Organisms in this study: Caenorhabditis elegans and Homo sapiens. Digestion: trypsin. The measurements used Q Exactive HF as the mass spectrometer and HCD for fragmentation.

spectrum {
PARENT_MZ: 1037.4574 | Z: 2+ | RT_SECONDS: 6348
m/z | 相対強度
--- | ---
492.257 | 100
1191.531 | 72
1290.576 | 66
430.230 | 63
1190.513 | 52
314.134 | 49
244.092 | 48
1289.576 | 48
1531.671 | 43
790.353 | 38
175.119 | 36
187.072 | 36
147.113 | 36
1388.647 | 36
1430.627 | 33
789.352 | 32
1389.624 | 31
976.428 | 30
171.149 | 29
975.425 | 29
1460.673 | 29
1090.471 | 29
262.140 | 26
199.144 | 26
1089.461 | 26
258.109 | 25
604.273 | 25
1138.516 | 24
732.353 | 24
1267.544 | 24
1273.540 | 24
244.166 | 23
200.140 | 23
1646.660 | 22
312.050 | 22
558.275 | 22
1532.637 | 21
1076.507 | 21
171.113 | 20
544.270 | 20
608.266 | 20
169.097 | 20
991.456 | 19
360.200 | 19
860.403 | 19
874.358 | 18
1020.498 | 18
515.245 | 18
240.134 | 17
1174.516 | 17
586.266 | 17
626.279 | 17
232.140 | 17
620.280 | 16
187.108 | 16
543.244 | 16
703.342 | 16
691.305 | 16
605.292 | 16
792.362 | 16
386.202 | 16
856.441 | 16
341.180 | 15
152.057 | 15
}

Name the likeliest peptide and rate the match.
EAGEGVTYEFMQSTNPADK [0.99]

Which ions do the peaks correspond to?
y1	147.11
internal GEG	244.09
b3	258.11
y2	262.14
y4	430.23
a6	515.25
b6	543.24
y5	544.27
b7-H2O	626.28
y7	732.35
b8-H2O	789.35
y8	860.40
y9	991.46
y10	1138.52
y12	1430.63
y13	1531.67

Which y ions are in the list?
y1, y2, y4, y5, y7, y8, y9, y10, y12 and y13.